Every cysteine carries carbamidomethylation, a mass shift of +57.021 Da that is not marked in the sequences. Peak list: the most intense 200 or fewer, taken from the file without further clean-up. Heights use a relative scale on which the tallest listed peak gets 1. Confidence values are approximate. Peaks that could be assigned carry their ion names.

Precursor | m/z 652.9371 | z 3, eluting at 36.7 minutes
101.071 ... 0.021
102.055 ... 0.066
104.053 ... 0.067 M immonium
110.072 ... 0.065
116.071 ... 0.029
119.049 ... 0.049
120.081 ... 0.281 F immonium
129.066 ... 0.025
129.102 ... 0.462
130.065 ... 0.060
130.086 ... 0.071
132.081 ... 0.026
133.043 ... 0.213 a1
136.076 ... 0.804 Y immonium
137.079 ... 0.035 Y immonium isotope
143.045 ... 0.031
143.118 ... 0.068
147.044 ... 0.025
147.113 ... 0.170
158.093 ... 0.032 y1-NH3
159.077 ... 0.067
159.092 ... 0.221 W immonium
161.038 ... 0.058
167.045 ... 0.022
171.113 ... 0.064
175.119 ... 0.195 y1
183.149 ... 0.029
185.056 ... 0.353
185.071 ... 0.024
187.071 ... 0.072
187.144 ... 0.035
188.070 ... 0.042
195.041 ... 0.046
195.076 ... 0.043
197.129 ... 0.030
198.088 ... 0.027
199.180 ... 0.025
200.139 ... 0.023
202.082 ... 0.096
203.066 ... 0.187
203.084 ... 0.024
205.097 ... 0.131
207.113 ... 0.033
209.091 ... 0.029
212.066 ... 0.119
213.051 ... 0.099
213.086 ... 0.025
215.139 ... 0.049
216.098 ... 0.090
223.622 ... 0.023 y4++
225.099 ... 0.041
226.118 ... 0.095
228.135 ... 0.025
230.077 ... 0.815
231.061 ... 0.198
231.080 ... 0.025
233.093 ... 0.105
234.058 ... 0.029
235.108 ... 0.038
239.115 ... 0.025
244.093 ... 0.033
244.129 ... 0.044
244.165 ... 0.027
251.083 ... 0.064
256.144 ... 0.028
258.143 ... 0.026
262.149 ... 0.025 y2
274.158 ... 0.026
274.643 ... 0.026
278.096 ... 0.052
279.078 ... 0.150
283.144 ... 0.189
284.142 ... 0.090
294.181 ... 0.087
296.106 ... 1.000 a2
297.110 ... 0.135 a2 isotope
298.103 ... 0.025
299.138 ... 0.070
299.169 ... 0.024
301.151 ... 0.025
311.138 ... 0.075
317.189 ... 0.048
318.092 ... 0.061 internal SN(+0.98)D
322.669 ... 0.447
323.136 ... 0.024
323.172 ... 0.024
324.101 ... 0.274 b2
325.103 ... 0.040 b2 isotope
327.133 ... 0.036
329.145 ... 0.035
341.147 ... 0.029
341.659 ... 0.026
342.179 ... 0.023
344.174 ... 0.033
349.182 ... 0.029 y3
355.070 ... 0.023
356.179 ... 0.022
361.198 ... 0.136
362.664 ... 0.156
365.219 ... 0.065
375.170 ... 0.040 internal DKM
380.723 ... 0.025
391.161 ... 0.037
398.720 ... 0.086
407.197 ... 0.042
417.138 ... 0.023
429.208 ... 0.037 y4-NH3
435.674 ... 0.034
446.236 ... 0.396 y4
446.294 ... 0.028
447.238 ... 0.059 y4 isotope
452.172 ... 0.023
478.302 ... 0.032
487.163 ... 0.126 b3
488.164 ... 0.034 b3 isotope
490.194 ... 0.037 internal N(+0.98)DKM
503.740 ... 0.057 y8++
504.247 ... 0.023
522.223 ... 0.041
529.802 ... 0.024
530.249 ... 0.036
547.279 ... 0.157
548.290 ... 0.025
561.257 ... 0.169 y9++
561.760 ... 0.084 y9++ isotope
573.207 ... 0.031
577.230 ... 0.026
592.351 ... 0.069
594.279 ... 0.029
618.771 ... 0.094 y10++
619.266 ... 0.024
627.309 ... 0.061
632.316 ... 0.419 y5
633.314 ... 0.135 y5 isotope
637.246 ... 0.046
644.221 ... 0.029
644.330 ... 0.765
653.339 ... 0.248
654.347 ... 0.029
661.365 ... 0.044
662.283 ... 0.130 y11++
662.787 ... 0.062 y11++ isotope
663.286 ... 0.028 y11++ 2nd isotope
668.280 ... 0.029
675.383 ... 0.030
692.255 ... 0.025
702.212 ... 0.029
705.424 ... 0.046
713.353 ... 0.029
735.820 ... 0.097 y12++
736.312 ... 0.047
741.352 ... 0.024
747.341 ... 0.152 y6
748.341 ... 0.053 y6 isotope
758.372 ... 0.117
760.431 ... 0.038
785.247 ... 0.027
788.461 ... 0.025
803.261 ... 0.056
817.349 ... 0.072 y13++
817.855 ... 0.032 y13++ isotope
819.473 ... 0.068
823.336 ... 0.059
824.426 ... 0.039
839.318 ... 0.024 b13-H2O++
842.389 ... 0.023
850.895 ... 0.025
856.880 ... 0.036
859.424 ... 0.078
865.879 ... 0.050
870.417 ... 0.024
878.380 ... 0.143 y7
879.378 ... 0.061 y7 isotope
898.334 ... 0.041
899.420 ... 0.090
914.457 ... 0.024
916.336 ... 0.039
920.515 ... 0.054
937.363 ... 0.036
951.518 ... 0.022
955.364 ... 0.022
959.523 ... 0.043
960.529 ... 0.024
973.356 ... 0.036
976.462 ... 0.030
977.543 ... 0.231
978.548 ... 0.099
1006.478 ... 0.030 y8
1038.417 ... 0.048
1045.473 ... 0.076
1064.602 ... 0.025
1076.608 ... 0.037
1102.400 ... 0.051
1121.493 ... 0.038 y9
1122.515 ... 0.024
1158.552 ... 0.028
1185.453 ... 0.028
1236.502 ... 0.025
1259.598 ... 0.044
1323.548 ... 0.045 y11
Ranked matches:
* CYYFSN(+0.98)DKMDWPSSR 99%
Modified residues: deamidation on N6
Mass error: +3.9 ppm
Intensity explained: 36%
Backbone bonds with an ion: 13 of 14
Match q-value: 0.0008
Order taken from the database: C1-Y2

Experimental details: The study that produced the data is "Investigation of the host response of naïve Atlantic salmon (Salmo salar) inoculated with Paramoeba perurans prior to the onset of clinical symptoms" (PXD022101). This sample is of Salmo salar origin. Peptides were generated by digestion with trypsin. Instrument: Q Exactive; fragmentation: HCD.